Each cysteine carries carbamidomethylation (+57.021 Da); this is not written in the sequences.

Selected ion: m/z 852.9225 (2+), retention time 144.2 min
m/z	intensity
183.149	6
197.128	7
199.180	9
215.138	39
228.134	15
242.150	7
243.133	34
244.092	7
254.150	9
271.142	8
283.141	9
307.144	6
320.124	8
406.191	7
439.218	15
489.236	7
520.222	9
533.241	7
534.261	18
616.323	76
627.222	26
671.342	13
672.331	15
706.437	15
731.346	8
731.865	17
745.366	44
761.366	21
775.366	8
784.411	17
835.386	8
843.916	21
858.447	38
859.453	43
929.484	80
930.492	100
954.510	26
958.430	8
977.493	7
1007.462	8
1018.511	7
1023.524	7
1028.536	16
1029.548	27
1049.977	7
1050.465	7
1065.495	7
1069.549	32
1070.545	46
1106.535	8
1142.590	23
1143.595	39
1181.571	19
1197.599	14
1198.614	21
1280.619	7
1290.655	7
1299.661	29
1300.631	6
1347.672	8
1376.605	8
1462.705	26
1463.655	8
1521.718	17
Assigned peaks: y3 406.191, y5 616.323, y6 745.366, y7 858.447, y8 929.484, y9 1028.536, y10 1143.595, y11 1290.655, y12 1347.672, y13 1462.705, y13++ 731.865, b2 243.133, b12 1299.661, a2 215.138, precursor-H2O++ 843.916, internal-DGF 320.124
Candidate: LEDGFN(deam)VALEPLACR
Est. probability: 99%
Mods: deamidation on N6; Formula: C74H117N19O25S; Monoisotopic mass: 1703.8189 Da; Error: +6.8 ppm; Cleavages seen: 10 of 14; Protein: Cytosolic endo-beta-N-acetylglucosaminidase (ENGASE, Q8NFI3); Location: 100-114; Protein's organism: Homo sapiens; Stretches of unproven order: L1-E2, P11-L12, A13-R15

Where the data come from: Sample source (organism): Homo sapiens. Recorded for this sample: material: cell lysate tryptic digest; method: 1D RP UHPLC-MS/MS, 240 min gradient. Proteins were cut into peptides with trypsin. Acquired with HCD fragmentation.